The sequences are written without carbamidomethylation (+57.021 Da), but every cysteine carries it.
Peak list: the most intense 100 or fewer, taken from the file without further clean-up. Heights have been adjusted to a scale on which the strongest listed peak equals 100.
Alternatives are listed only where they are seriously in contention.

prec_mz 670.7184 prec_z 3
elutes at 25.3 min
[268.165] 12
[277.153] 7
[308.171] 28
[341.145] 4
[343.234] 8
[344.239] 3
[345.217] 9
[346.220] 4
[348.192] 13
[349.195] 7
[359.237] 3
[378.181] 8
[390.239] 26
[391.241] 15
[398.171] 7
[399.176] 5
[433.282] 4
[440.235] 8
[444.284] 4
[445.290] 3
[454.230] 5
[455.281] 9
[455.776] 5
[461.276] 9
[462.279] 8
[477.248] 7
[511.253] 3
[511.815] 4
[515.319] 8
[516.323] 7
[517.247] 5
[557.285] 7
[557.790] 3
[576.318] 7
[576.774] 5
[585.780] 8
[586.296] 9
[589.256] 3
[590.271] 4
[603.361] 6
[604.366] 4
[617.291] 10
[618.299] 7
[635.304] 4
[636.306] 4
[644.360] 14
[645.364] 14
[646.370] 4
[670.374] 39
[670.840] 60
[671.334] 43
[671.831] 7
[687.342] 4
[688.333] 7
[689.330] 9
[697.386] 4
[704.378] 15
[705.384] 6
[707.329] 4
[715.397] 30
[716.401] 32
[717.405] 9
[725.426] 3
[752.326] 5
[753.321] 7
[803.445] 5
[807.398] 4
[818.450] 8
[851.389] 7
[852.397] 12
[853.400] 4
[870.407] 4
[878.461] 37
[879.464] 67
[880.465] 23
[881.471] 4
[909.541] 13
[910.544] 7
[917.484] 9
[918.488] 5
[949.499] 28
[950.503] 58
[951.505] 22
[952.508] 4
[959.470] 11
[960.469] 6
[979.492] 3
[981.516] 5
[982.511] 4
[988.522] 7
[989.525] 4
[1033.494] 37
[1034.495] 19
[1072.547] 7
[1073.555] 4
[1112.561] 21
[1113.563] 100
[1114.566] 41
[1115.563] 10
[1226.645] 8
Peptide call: IVEKPGTIALANVQVVCAK (high, 90%)
Modified residues: only the fixed ones | Molecular formula: C89H156N24O26S | Calculated monoisotopic mass: 2009.1343 Da | Precursor error: -0.5 ppm | Share of listed intensity explained: 9% | Cleavages seen: 9 of 18 | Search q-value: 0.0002 | Taxon: Myxococcus xanthus | Neutral mass: 2009.133 Da | Peptide ends: one end was not made by the enzyme | Order taken from the database: I1-T7, I8-A9, C17-K19
Annotation: 378.181: y3, 455.281: b9++, 477.248: y4, 511.815: b10++, 576.318: y5, 687.342: y6-NH3, 704.378: y6, 705.384: y6 isotope, 725.426: b7, 803.445: y7, 909.541: b9, 910.544: b9 isotope, 917.484: y8, 918.488: y8 isotope, 988.522: y9, 989.525: y9 isotope

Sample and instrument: The sample material stems from Myxococcus xanthus DK 1622. Sample conditions: strain: DK1622 background; material: cells. Peptides were generated by digestion with trypsin. These are HCD spectra acquired on Orbitrap Exploris 480.